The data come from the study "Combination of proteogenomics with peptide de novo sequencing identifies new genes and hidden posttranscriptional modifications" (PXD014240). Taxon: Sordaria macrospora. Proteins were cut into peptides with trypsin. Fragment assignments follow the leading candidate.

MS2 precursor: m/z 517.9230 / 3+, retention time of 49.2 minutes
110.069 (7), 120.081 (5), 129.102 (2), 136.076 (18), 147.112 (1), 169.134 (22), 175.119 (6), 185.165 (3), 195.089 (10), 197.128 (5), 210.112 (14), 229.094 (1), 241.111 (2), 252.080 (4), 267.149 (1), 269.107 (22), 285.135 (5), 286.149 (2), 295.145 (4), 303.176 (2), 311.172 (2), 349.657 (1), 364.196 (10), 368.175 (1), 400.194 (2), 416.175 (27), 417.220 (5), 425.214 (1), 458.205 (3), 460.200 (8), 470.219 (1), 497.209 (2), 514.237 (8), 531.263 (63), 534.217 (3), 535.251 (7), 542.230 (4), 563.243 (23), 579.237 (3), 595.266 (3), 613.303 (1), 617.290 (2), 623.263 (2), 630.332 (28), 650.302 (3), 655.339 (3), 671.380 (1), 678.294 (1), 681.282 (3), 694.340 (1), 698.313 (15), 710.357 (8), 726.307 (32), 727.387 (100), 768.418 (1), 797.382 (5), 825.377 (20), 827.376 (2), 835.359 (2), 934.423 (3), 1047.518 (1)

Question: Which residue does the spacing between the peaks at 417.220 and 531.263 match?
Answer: Observed difference: 114.043. Matching residue: asparagine (N). Residue mass: 114.043.

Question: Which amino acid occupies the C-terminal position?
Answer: Arginine (R)

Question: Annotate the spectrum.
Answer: y1 +R 175.12; y2 +Q 303.18; y3 +N 417.22; y4 +N 531.26; y5 +V 630.33; y6 +P 727.39; y6 2+ 364.20; b2 +MH 269.11; b3 +F 416.18; b4 +F 563.24; b5 +Y 726.31; b6 +V 825.38; y2-NH3 286.15; y3-NH3 400.19; y4-NH3 514.24; y5-NH3 613.30; y6-NH3 710.36; a2 241.11; a4 535.25; a5 698.31; a6 797.38; int(VP-CO) 169.13; int(VP) 197.13; int(NN) 229.09; int(FF-CO) 267.15; int(HF) 285.14; int(FF) 295.15; int(PVN) 311.17; int(PVNN) 425.21; int(FFY) 458.21; int(HFFY) 595.27; Imm-H 110.07; Imm-F 120.08; Imm-Y 136.08

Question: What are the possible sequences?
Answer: MHFFYVPVNNQR
Chance of being right: 99%

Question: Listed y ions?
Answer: y1, y2, y3, y4, y5 and y6.

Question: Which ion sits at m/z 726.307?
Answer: The signal at m/z 726.307 corresponds to b5, namely the first 5 residues (MHFFY), charge 1+.

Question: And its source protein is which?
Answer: Nudix hydrolase domain-containing protein (SMACR_02994, A0A8S8ZYE7), residues 305 to 316.

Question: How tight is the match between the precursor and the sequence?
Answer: The mass error is +1.2 ppm, as the calculated m/z is 517.9224.